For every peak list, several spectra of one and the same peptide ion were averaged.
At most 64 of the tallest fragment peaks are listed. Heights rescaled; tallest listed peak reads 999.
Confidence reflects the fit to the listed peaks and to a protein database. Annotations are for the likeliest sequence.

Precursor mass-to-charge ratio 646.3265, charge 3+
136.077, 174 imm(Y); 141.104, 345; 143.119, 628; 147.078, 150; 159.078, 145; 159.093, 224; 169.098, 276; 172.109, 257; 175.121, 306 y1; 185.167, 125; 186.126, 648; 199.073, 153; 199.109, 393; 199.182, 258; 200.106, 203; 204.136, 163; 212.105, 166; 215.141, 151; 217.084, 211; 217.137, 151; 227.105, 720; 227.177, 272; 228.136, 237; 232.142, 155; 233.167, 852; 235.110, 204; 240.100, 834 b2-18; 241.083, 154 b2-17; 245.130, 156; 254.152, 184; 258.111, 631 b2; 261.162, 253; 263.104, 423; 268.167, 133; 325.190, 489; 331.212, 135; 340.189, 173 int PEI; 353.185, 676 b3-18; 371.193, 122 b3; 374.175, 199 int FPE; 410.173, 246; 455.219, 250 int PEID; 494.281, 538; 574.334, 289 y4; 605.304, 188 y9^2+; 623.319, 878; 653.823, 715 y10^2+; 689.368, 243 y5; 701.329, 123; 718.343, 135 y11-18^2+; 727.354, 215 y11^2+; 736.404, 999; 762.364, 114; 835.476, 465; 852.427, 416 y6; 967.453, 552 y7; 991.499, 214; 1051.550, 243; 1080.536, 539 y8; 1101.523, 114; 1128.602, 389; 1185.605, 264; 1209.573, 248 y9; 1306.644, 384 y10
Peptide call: EQIIFPEIDYDK(cam)VDR (0.60) / EQIIFPEIDYDKVD(cam)R (0.35)
The fragments leave the site open.
Protein match: Large ribosomal subunit protein uL5 (rplE, P62399) | Location: 134-148

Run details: The sample was obtained from Escherichia coli. Frag. method: HCD.